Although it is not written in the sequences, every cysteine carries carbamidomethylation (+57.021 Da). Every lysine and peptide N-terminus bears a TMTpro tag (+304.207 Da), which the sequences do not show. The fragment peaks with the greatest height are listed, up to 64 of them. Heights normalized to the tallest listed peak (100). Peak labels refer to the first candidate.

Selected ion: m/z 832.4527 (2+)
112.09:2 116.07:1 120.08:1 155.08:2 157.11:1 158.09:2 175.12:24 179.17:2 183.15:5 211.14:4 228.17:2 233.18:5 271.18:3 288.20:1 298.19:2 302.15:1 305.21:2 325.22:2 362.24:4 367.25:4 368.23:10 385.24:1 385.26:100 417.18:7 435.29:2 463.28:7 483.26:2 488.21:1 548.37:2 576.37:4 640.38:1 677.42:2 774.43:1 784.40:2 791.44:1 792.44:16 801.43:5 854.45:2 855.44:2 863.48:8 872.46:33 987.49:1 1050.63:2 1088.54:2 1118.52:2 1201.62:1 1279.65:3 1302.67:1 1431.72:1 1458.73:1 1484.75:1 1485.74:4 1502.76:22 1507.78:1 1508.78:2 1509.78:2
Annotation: 175.12 [y1 +R], 288.20 [y2 +L], 385.26 [y3 +P], 801.43 [y7], 872.46 [y8 +A], 987.49 [y9 +D], 1088.54 [y10 +T], 1201.62 [y11 +I], 1302.67 [y12 +T], 362.24 [b1 +G], 463.28 [b2 +T], 576.37 [b3 +I], 677.42 [b4 +T], 792.44 [b5 +D], 863.48 [b6 +A], 1279.65 [b10], 157.11 [y1-H2O], 158.09 [y1-NH3], 271.18 [y2-NH3], 367.25 [y3-H2O], 368.23 [y3-NH3], 483.26 [y4-NH3], 784.40 [y7-NH3], 854.45 [y8-H2O], 855.44 [y8-NH3], 774.43 [b5-H2O], 435.29 [a2], 548.37 [a3], 155.08 [internal PG], 183.15 [internal PL-CO], 211.14 [internal PL], 302.15 [internal PGF], 417.18 [internal PGFD], 112.09 [immonium R-NH3], 120.08 [immonium F], 305.21 [tag ion]
Rank 1: GTITDAPGFDPLR
Posterior probability: 99%
Alternative assignments: none found
Modified residues: only the fixed ones | Elemental formula: C68[13C]7H119N17[15N]2O23 | Monoisotopic mass: 1662.8902 Da | Explained intensity: 83% | Bond coverage: 9 of 12 | Precursor neutral mass: 1662.891 Da

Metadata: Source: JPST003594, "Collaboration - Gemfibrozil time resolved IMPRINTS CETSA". The sample was sourced from Homo sapiens. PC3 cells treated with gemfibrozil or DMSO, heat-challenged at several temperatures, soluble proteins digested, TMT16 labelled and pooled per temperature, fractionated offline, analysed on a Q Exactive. Sample details: strain: PC3; fraction: 7. Digestion enzyme: trypsin. The instrument was Q Exactive, and the fragmentation method was HCD.